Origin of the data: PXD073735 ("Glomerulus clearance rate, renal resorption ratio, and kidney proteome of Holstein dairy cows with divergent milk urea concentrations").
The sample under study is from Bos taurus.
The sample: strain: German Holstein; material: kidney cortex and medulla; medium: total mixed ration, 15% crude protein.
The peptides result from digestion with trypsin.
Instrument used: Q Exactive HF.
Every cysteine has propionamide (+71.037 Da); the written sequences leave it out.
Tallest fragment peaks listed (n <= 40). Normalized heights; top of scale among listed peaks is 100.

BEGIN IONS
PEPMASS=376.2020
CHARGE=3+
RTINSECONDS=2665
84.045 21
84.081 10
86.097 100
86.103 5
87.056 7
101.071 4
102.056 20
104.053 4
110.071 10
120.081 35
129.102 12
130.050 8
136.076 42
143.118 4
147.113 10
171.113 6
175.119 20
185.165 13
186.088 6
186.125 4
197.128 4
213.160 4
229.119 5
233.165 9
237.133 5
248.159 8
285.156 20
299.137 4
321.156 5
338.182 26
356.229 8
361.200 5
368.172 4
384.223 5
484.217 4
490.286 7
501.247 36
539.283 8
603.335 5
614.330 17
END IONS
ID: VANVELYYR (prob. 0.99)
Calculated monoisotopic mass: 1125.5819 Da
Explained intensity: 66%
Backbone bonds with an ion: 7 of 8
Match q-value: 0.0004
Source protein: Clathrin heavy chain 1 (CLTC, P49951)
Residues: 1398-1406
Assignments: 84.045 [imm(E-H2O)]; 86.097 [imm(L/I)]; 87.056 [imm(N)]; 102.056 [imm(E)]; 136.076 [imm(Y)]; 143.118 [a2+]; 171.113 [b2+]; 175.119 [y1+]; 186.088 [AN internal]; 229.119 [VE internal]; 285.156 [b3+]; 321.156 [y2-NH3+]; 338.182 [y2+]; 356.229 [a4+]; 384.223 [b4+]; 484.217 [y3-NH3+]; 501.247 [y3+]; 614.330 [y4+]